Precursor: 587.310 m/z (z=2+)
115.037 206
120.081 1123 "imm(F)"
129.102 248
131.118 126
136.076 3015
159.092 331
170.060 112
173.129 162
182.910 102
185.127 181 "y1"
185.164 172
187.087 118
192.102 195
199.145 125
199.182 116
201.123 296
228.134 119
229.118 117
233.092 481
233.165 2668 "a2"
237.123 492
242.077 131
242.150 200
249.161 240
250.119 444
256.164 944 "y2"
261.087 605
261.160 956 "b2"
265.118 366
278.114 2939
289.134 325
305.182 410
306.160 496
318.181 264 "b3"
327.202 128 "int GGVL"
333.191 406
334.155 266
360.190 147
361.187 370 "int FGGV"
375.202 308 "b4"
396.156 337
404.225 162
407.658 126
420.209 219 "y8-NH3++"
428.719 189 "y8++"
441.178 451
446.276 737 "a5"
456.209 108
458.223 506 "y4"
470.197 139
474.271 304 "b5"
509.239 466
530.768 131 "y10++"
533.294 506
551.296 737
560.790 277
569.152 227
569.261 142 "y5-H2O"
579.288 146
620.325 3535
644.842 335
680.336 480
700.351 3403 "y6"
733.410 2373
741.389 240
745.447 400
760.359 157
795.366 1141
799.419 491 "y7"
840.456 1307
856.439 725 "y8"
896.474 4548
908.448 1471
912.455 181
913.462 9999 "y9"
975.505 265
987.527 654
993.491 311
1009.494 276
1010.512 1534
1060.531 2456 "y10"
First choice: IFGGVLESDAR[Label:13C(6)15N(4)]
ID confidence: 99%
Mods: a heavy SILAC label on R11 | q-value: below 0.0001 | Taxon: Homo sapiens | Residues the ladder does not order: L6-E7, S8-D9

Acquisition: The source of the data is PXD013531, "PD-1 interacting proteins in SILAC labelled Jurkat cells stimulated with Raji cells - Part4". The sample derives from Homo sapiens. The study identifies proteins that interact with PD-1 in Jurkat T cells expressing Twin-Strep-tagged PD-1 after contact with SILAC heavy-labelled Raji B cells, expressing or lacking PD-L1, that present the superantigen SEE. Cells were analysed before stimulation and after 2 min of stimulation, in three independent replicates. Conditions of this sample: strain: Jurkat T cells with heavy-labelled Raji B cells; material: PD-1-OST affinity-purified complexes from cell lysate; extract: Strep-Tactin affinity purification. Enzyme: trypsin. Acquisition instrument: Orbitrap Fusion Lumos. Fragment peaks have been charge-reduced to 1+ wherever their charge could be determined.